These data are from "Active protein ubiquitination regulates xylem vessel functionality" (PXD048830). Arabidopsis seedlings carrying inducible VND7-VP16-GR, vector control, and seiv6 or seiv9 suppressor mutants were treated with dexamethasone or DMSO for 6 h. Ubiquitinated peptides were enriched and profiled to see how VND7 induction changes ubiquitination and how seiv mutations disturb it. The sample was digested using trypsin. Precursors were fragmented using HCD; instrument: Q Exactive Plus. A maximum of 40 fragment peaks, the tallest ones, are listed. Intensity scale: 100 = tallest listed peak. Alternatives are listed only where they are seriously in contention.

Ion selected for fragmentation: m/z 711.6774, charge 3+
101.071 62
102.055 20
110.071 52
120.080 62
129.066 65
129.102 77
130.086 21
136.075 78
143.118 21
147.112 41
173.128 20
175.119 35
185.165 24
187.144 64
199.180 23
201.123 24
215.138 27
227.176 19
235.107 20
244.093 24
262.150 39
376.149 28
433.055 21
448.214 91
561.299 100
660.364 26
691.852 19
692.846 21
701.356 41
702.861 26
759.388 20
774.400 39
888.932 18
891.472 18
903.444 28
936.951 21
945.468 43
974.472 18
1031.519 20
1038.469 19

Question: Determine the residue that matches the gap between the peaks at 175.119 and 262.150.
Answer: The gap is 87.031, which matches serine (S), residue mass 87.032.

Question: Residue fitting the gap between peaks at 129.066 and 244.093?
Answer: The step is 115.027; aspartate (D) has residue mass 115.027 and matches it.

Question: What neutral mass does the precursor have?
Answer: By the relation M = (m/z − 1.00728) × 3, M is 2132.010 Da.

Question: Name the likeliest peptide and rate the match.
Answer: GADPYDLK[+114.0429]QQENVLGESR
Probability: 0.99

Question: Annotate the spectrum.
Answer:
| m/z | ion |
|---|---|
| 561.299 | y5 |
| 448.214 | y4 |
| 136.075 | immonium Y |
| 129.066 | b2 |
| 101.071 | a2 |
| 945.468 | y15^2 |
| 701.356 | y11^2 |
| 774.400 | y7 |
| 262.150 | y2 |
| 175.119 | y1 |
| 903.444 | y8 |
| 376.149 | internal DPY |
| 660.364 | y6 |
| 244.093 | b3 |
| 936.951 | y15-NH3^2 |
| 692.846 | y11-NH3^2 |
| 102.055 | immonium E |
| 1031.519 | y9 |